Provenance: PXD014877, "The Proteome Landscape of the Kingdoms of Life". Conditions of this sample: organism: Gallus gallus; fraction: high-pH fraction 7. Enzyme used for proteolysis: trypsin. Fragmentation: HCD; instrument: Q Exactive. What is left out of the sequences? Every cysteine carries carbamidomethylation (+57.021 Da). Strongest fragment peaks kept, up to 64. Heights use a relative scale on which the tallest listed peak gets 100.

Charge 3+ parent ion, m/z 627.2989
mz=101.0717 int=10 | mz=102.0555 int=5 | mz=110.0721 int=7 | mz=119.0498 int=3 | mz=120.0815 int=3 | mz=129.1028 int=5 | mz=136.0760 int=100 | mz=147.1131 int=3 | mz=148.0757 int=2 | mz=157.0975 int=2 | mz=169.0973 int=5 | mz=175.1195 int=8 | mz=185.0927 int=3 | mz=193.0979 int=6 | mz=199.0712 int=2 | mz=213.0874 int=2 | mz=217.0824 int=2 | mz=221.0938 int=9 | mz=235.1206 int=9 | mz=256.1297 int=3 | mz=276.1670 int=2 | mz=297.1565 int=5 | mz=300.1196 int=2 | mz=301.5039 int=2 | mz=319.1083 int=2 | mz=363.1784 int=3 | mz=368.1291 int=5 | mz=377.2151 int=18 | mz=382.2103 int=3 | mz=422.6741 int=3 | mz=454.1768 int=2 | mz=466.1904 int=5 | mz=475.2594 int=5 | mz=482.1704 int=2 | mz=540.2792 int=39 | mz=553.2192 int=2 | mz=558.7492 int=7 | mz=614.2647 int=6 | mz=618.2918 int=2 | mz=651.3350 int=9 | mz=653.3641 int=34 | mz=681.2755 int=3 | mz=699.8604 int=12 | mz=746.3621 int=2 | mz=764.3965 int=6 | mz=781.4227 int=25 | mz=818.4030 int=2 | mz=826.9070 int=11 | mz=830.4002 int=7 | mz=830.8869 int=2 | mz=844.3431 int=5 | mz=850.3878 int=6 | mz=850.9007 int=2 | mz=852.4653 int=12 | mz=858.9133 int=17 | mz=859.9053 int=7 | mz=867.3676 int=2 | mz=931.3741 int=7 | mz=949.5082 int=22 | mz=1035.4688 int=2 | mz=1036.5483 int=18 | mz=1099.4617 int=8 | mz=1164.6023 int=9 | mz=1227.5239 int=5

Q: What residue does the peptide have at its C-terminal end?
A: Arginine [R].

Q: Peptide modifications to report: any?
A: Yes - oxidation on M3.

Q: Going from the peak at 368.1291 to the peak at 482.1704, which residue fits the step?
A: Spacing 114.0413 -> asparagine (N), residue mass 114.0429.

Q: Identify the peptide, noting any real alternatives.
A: {"YGM(+15.99)NPHQSPAQLYTTR": "99%"}

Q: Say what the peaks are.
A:
136.0760	imm. Y
540.2792	y4
653.3641	y5
781.4227	y6
949.5082	y8
1036.5483	y9
377.2151	y3
858.9133	y15++
699.8604	y12++
852.4653	y7
826.9070	y15-CH4SO++
101.0717	imm. Q
235.1206	internal PH
651.3350	y11++
1164.6023	y10
221.0938	b2
1099.4617	b10
175.1195	y1
110.0721	imm. H
830.4002	y14++
931.3741	b8
193.0979	a2
614.2647	b11++
764.3965	y6-NH3
297.1565	internal PAQ
844.3431	b7
368.1291	b3
466.1904	b8++
169.0973	internal PA
475.2594	y8++
1227.5239	b11
422.6741	b7++
185.0927	internal SP
256.1297	internal SPA
363.1784	internal PHQ
382.2103	y6-H2O++
319.1083	internal GM(+15.99)N
482.1704	b4
1035.4688	b10-CH4SO
276.1670	y2
454.1768	a4
157.0975	internal SP-CO

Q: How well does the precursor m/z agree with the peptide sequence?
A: Theory gives m/z 627.2967; the error is then +3.5 ppm.

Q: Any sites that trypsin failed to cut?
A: None were missed.

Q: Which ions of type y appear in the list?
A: y1, y2, y3, y4, y5, y6, y7, y8, y9, y10, y11, y12, y14 and y15.

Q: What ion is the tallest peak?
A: You are looking at imm. Y at m/z 136.0760, which corresponds to the immonium ion of tyrosine.